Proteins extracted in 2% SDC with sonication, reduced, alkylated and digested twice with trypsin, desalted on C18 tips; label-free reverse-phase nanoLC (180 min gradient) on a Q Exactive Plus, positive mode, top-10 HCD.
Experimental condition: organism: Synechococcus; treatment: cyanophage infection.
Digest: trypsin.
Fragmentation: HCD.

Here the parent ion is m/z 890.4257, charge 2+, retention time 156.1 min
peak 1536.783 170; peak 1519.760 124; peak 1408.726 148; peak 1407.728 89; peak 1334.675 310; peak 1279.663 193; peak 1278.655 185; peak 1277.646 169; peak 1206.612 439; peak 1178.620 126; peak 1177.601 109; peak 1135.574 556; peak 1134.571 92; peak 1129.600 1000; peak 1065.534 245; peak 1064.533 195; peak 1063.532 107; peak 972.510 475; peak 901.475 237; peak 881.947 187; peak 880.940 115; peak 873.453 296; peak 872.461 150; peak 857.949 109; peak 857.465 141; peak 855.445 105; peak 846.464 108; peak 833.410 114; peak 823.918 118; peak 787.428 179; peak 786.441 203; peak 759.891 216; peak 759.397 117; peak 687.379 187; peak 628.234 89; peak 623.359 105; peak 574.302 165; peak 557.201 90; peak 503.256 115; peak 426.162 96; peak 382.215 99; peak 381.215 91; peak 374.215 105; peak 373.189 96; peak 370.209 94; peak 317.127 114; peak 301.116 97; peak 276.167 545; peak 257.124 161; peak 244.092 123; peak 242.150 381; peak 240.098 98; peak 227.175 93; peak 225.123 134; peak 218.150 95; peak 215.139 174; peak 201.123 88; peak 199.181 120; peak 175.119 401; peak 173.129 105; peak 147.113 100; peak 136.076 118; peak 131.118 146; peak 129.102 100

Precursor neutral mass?
The expression (m/z − 1.00728) × 2 evaluates to 1778.837 Da.

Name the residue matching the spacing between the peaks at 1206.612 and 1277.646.
The spacing comes out at 71.034. That corresponds to alanine (A), residue mass 71.037.

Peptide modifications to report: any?
No, nothing to report.

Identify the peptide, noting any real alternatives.
MANEGAAYADVLAEAQR
Confidence in the match: 99%

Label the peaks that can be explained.
1135.574 y10, 972.510 y9, 1206.612 y11, 175.119 y1, 1334.675 y13, 901.475 y8, 786.441 y7, 1279.663 y12 13C2, 687.379 y6, 1278.655 y12 13C, 1277.646 y12, 136.076 imm. Y, 503.256 y4, 317.127 b3, 374.215 y3, 301.116 internal-NEG, 557.201 b6-NH3, 628.234 b7-NH3

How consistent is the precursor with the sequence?
Calculation gives m/z 890.4202, hence an error of +6.2 ppm.

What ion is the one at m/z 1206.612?
The ion observed at m/z 1206.612 is y11. It represents the last 11 residues (AYADVLAEAQR), charge 1+.